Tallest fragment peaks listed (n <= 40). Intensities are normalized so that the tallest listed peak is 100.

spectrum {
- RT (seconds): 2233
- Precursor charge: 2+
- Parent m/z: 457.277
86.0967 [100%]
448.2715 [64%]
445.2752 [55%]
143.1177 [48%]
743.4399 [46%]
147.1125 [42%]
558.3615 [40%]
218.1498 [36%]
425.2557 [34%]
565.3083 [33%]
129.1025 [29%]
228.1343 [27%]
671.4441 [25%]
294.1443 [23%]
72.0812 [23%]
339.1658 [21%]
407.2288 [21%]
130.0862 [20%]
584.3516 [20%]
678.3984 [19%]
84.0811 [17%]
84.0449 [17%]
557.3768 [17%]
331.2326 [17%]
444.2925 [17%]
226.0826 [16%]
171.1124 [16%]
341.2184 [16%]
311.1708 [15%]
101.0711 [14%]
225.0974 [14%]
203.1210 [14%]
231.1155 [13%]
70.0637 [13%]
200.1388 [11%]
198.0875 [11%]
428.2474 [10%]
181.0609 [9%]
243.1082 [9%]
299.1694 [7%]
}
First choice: QNLLNLAK
Estimated confidence: near certain, 99%
Modifications: none
Formula: C40H72N12O12
Matched intensity: 66%
Backbone bonds with an ion: 6 of 7
Precursor neutral mass: 912.539 Da
Peptide ends: one end was not made by the enzyme
Stretches of unproven order: Q1-N2
Matched peaks: 147.1125 (y1) | 218.1498 (y2) | 331.2326 (y3) | 445.2752 (y4) | 558.3615 (y5) | 671.4441 (y6) | 243.1082 (b2) | 129.1025 (y1-H2O) | 130.0862 (y1-NH3) | 200.1388 (y2-H2O) | 428.2474 (y4-NH3) | 225.0974 (b2-H2O) | 226.0826 (b2-NH3) | 339.1658 (b3-NH3) | 565.3083 (b5-H2O) | 678.3984 (b6-H2O) | 101.0711 (a1) | 448.2715 (parent-H2O(2+)) | 228.1343 (NL internal) | 299.1694 (NLA internal) | 341.2184 (NLL internal) | 84.0449 (immonium Q-NH3) | 84.0811 (immonium K-NH3) | 86.0967 (immonium L/I)

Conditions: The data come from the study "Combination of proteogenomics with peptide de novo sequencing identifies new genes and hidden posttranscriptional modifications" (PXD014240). The sample comes from Sordaria macrospora. Sample conditions: strain: R19027 (wild type); genotype: wild type; genome: PRJNA391581; material: mycelium; time: 7 days; medium: BMM liquid medium; method: trypsin digestion, pH 8. The proteins were cleaved with trypsin.